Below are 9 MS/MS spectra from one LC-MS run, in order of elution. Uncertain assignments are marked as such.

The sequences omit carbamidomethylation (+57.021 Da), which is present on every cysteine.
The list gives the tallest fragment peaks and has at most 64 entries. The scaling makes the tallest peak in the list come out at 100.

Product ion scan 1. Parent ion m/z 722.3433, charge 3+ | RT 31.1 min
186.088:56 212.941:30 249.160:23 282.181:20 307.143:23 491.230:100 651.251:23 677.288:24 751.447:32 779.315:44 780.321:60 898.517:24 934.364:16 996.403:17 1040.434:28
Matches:
* ANGVKPALFSANSEGACPSCK	0.90
Peaks accounted for: {"307.143": "y2", "491.230": "y4", "779.315": "y7", "186.088": "b2", "751.447": "b8", "898.517": "b9", "282.181": "int(PAL)"}

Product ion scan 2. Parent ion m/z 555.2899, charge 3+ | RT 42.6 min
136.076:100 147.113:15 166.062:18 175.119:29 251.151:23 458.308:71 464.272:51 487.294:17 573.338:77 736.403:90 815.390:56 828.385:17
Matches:
* LHPHGDSAIYDALVR	0.90
Peaks accounted for: {"175.119": "y1", "458.308": "y4", "573.338": "y5", "736.403": "y6", "251.151": "b2", "815.390": "b8", "136.076": "imm(Y)"}

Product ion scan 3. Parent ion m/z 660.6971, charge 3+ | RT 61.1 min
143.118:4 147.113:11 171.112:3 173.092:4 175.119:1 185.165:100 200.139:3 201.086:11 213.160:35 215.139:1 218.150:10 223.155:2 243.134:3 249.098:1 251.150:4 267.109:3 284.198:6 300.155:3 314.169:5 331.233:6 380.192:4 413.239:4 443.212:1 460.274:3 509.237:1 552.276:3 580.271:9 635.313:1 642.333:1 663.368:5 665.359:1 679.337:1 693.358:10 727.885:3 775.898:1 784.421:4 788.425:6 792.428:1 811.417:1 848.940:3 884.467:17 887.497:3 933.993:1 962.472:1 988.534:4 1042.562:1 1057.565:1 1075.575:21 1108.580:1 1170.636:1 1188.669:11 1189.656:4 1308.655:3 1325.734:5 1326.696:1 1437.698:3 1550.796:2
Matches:
* LVAELEHLSTVGRDEIAK	0.99
Peaks accounted for: {"147.113": "y1", "218.150": "y2", "331.233": "y3", "460.274": "y4", "788.425": "y7", "887.497": "y8", "988.534": "y9", "1075.575": "y10", "1188.669": "y11", "1325.734": "y12", "663.368": "y12^2+", "727.885": "y13^2+", "784.421": "y14^2+", "848.940": "y15^2+", "884.467": "y16^2+", "933.993": "y17^2+", "213.160": "b2", "284.198": "b3", "413.239": "b4", "792.428": "b7", "200.139": "y2-18", "1057.565": "y10-18", "1170.636": "y11-18", "1550.796": "y14-17", "775.898": "y14-17^2+", "185.165": "a2", "143.118": "int(VA-28)", "171.112": "int(VA)", "173.092": "int(AE-28)", "201.086": "int(AE)", "215.139": "int(EL-28)", "223.155": "int(HL-28)", "243.134": "int(EL)", "249.098": "int(EH-18)", "251.150": "int(HL)", "267.109": "int(EH)", "300.155": "int(VAE)", "314.169": "int(AEL)", "380.192": "int(LEH)", "443.212": "int(AELE)", "509.237": "int(ELEH)"}

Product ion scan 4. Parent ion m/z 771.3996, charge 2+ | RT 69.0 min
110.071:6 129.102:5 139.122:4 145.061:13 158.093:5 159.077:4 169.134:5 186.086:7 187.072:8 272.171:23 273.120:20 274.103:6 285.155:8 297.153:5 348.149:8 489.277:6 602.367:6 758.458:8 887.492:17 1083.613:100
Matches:
* DASGQPVEGVIGSIGR	0.90
Peaks accounted for: {"489.277": "y5", "602.367": "y6", "758.458": "y8", "887.492": "y9", "1083.613": "y11", "187.072": "b2", "274.103": "b3", "158.093": "y1-17", "159.077": "a2", "145.061": "int(SG)", "186.086": "int(GQ)", "273.120": "int(SGQ)"}

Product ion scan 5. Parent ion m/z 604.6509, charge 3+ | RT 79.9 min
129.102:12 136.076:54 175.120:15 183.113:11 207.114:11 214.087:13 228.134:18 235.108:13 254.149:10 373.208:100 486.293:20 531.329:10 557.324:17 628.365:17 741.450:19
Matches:
* GAVADASLDAAELAALPEK	0.90
Peaks accounted for: {"373.208": "y3", "486.293": "y4", "557.324": "y5", "628.365": "y6", "741.450": "y7", "228.134": "b3", "129.102": "y1-18"}

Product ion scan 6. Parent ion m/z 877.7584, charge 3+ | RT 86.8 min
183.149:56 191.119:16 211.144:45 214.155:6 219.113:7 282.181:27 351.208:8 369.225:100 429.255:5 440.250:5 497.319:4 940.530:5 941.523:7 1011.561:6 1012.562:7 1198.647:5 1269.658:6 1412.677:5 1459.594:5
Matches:
* FAPLASAFGDIECNGFWNHKPPR	0.60
* something unlisted	0.40
Peaks accounted for: {"369.225": "y3", "497.319": "y4", "1412.677": "y11", "219.113": "b2", "429.255": "b4", "191.119": "a2", "183.149": "int(PL-28)", "211.144": "int(PL)", "282.181": "int(APL)", "440.250": "int(PLASA)"}

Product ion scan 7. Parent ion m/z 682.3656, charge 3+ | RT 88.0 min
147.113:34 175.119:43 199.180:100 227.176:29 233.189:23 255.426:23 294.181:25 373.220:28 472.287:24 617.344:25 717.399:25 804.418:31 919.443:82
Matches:
* LIATDLDGTLLDSSSAVTPR	0.90
Peaks accounted for: {"175.119": "y1", "373.220": "y3", "472.287": "y4", "717.399": "y7", "804.418": "y8", "919.443": "y9", "227.176": "b2", "199.180": "a2"}

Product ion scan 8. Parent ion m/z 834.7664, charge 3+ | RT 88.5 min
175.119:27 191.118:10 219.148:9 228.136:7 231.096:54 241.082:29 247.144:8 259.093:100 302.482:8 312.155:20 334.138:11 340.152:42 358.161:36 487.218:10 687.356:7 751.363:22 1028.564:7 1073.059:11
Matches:
* EEVFADADLLASGRPSSLALVGER	0.60
* something unlisted	0.40
Peaks accounted for: {"175.119": "y1", "1028.564": "y10", "1073.059": "y21^2+", "259.093": "b2", "358.161": "b3", "241.082": "b2-18", "340.152": "b3-18", "487.218": "b4-18", "231.096": "a2", "219.148": "int(VF-28)", "247.144": "int(VF)", "334.138": "int(FAD)"}

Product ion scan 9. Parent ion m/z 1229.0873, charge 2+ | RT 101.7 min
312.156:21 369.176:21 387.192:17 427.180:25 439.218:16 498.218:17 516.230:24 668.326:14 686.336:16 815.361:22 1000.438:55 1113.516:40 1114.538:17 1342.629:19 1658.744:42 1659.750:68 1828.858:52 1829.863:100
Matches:
* ESLDAIGIDTTLDIGQSASMYEK	0.90
Peaks accounted for: {"439.218": "y3", "815.361": "y7", "1000.438": "y9", "1113.516": "y10", "1658.744": "y15", "1828.858": "y17", "516.230": "b5", "686.336": "b7", "312.156": "b3-18", "427.180": "b4-18", "498.218": "b5-18", "668.326": "b7-18", "1659.750": "y15 isotope", "1829.863": "y17 isotope"}

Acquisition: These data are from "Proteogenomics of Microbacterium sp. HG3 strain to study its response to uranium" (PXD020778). Taxon: Microbacterium sp. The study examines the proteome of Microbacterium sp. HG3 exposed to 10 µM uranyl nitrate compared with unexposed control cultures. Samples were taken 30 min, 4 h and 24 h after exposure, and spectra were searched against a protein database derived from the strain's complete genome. Peptides were produced with trypsin as the protease. Source instrument: Q Exactive HF.